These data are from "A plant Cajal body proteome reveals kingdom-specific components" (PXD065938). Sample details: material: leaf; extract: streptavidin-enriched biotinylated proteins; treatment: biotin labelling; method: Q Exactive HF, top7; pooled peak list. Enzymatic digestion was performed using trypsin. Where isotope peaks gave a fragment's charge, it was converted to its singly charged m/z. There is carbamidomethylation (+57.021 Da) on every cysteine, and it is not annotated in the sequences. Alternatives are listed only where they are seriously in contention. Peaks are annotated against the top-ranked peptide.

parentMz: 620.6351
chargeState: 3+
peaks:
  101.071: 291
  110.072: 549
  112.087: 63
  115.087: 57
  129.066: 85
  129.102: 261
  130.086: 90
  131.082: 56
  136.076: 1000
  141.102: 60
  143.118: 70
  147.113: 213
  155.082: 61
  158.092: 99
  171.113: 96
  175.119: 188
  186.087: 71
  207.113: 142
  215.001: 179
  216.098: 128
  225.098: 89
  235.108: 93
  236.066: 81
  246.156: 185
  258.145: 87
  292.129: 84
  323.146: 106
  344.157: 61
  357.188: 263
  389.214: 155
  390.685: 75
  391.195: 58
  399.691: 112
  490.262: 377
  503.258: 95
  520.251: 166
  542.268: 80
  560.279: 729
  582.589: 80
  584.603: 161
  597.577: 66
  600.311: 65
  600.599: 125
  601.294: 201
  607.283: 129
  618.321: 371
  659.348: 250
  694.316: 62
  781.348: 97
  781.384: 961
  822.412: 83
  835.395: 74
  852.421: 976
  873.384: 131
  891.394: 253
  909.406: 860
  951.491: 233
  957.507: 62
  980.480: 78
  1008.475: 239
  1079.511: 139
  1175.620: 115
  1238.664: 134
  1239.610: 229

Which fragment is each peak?
147.113 [y1]; 389.214 [y3]; 490.262 [y4]; 618.321 [y5]; 781.384 [y6]; 391.195 [y6^2+]; 852.421 [y7]; 951.491 [y8]; 155.082 [b2]; 520.251 [b5]; 607.283 [b6]; 694.316 [b7]; 781.348 [b8]; 909.406 [b9]; 1008.475 [b10]; 1079.511 [b11]; 129.102 [y1-H2O]; 130.086 [y1-NH3]; 258.145 [y2-NH3]; 600.311 [y5-H2O]; 601.294 [y5-NH3]; 835.395 [y7-NH3]; 891.394 [b9-H2O]; 980.480 [a10]; 143.118 [int VA-CO]; 171.113 [int VA]; 207.113 [int AY-CO]; 216.098 [int SQ]; 235.108 [int AY]; 292.129 [int YQ]; 344.157 [int QTN]; 101.071 [immonium Q]; 110.072 [immonium H]; 136.076 [immonium Y]

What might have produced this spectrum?
GPEHVSSSQVAYQTNQK [0.99]

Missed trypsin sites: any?
No site was missed.